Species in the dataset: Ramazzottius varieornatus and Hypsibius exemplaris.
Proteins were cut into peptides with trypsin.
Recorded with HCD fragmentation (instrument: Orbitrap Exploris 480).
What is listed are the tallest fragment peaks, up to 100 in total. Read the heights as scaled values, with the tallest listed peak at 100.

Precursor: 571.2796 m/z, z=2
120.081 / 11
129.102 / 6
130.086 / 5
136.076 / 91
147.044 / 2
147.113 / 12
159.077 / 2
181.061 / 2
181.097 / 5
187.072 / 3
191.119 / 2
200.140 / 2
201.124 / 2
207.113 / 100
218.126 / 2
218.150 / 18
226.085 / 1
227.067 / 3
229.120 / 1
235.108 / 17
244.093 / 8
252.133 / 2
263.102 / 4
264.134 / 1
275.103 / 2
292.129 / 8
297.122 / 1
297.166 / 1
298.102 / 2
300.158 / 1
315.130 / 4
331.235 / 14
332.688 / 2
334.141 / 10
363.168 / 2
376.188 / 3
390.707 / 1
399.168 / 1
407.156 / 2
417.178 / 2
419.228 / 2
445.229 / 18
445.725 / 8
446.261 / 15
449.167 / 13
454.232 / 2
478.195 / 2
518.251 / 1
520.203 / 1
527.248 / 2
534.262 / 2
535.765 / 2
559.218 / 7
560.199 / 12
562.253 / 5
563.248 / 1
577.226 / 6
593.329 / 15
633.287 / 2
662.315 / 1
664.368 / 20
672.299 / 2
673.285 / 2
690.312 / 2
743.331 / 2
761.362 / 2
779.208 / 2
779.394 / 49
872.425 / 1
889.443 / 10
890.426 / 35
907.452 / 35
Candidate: AYQDAFDIAK
Reliability: firm
Theoretical neutral mass: 1140.5451 Da
Error: -0.4 ppm
Bond coverage: 9 of 9
Neutral mass: 1140.545 Da
Marked peaks: 147.113: y1, 218.150: y2, 331.235: y3, 446.261: y4, 593.329: y5, 297.166: y5^2, 664.368: y6, 332.688: y6^2, 779.394: y7, 907.452: y8, 454.232: y8^2, 535.765: y9^2, 235.108: b2, 363.168: b3, 478.195: b4, 129.102: y1-H2O, 130.086: y1-NH3, 200.140: y2-H2O, 201.124: y2-NH3, 889.443: y8-H2O, 890.426: y8-NH3, 445.229: y8-H2O^2, 527.248: y9-NH3^2, 207.113: a2, 159.077: internal DA-CO, 187.072: internal DA, 229.120: internal DI, 244.093: internal QD, 263.102: internal FD, 264.134: internal YQ-CO, 292.129: internal YQ, 300.158: internal DIA, 315.130: internal QDA, 334.141: internal DAF, 376.188: internal FDI, 407.156: internal YQD, 449.167: internal DAFD, 120.081: imm F, 136.076: imm Y